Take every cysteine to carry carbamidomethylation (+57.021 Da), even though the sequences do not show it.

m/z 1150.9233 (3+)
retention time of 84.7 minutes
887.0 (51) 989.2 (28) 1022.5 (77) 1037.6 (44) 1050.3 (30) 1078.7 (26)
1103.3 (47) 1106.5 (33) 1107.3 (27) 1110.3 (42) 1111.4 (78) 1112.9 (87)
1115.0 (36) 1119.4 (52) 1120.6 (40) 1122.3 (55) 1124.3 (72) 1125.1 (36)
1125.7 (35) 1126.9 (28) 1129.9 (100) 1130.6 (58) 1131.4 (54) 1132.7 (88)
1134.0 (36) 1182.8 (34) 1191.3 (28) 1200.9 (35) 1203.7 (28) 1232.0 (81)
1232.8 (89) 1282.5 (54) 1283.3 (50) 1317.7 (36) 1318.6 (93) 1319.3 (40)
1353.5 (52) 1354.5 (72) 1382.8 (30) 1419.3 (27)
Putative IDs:
1) DPEQM[Oxidation]QAATGTM[Oxidation]DGIIDTVSAVHPLVPLTGLLK - 0.60
2) another sequence or form - 0.40
Observed mass: 3449.748 Da
Annotated peaks: 1022.5 -> y20^2; 1203.7 -> y23^2; 1318.6 -> y26^2; 1132.7 -> b22^2; 1200.9 -> b23^2

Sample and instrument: Cleaved with trypsin. Which fragmentation method? CID. Fragment masses are of low resolution, good to about 0.5 m/z.